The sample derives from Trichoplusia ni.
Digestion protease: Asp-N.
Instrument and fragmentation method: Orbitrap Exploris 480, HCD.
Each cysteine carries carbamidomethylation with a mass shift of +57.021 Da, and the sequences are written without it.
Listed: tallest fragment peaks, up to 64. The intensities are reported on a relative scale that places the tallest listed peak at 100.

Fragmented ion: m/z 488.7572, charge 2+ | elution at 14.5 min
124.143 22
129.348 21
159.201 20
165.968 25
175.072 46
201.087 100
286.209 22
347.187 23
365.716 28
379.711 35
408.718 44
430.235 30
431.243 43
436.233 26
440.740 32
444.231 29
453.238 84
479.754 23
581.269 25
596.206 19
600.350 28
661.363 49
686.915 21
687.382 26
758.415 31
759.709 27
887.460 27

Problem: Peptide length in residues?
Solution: It has 9 residues.

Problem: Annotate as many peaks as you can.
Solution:
661.36: y6
431.24: y8^2
600.35: b5
687.38: b6
758.42: b7
379.71: b7^2
887.46: b8
444.23: b8^2
201.09: y2-18
175.07: a2
479.75: prec-18^2

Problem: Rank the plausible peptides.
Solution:
#1 DSIRKSAEA, probability 99%

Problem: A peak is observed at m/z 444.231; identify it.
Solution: At m/z 444.231 the ion is b8^2, which denotes the first 8 residues (DSIRKSAE), charge 2+.

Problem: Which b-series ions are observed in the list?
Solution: b5, b6, b7 and b8.

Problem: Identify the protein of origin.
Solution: Set1/Ash2 histone methyltransferase complex subunit ASH2 isoform X1 (LOC113500636, A0A7E5W9X6), residues 7 to 15.